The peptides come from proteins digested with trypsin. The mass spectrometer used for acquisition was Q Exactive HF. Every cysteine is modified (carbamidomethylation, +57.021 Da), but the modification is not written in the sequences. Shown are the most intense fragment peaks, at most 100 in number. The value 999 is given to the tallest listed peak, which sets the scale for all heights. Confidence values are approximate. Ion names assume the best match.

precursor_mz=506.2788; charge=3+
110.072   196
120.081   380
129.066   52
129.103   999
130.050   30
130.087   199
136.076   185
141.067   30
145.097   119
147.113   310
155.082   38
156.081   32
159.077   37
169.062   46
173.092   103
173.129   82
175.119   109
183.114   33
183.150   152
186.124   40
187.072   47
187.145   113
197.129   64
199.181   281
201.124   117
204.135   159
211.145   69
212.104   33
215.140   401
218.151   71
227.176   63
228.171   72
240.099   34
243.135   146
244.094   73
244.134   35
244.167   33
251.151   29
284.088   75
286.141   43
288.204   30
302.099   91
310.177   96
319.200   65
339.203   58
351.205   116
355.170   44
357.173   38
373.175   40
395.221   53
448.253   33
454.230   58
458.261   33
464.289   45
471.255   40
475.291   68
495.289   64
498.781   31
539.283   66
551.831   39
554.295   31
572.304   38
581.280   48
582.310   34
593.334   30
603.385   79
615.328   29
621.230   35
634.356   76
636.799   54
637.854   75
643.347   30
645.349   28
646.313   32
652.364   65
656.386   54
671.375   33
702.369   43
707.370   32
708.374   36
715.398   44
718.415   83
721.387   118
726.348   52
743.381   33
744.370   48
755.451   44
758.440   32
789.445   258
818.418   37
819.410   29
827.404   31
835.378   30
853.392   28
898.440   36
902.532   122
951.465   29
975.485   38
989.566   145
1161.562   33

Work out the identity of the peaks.
y1 147.113, y2 218.151, y3 319.200, y5 475.291, y6 603.385, y7 718.415, y8 789.445, y8^2 395.221, y9 902.532, y10 989.566, y10^2 495.289, y11^2 551.831, y13^2 637.854, y14^2 702.369, b2 243.135, y1-18 129.103, y1-17 130.087, y2-17 201.124, y5-17 458.261, a2 215.140, internal EGD-18 284.088, internal GDL 286.141, internal EGD 302.099, internal GDLS 373.175

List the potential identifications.
LEGDLSLADKGVTAK
Confidence: secure

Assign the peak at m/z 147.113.
m/z 147.113 is identified as y1, representing the last residue (K), charge 1+.